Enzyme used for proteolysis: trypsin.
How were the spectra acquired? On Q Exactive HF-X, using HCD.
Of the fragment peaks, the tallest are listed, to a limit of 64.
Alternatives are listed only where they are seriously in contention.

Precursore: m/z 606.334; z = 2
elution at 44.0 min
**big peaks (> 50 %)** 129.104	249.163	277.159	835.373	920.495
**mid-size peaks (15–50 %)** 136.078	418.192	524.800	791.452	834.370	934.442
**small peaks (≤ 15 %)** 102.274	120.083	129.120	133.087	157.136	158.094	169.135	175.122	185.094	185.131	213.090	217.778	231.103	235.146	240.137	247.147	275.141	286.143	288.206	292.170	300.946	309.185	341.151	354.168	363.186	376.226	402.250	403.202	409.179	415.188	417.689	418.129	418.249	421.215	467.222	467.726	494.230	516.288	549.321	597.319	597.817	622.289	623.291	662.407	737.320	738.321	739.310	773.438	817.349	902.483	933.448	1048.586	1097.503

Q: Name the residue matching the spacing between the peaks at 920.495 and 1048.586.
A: The spacing of 128.091 matches lysine (K), whose residue mass is 128.095.

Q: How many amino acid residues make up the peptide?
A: Peptide length = 9 residues.

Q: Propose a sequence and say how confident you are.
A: YKEELFNLR
How sure: confident, 99%
Competing matches: n/a

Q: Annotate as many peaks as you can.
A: {"120.083": "imm(F)", "136.078": "imm(Y)", "158.094": "y1-NH3", "175.122": "y1", "275.141": "b2-NH3", "288.206": "y2", "292.170": "b2", "402.250": "y3", "403.202": "b3-H2O", "421.215": "b3", "516.288": "y8-NH3++", "524.800": "y8++", "549.321": "y4", "597.817": "parent-NH3++", "662.407": "y5", "773.438": "y6-H2O", "791.452": "y6", "902.483": "y7-H2O", "920.495": "y7", "1048.586": "y8"}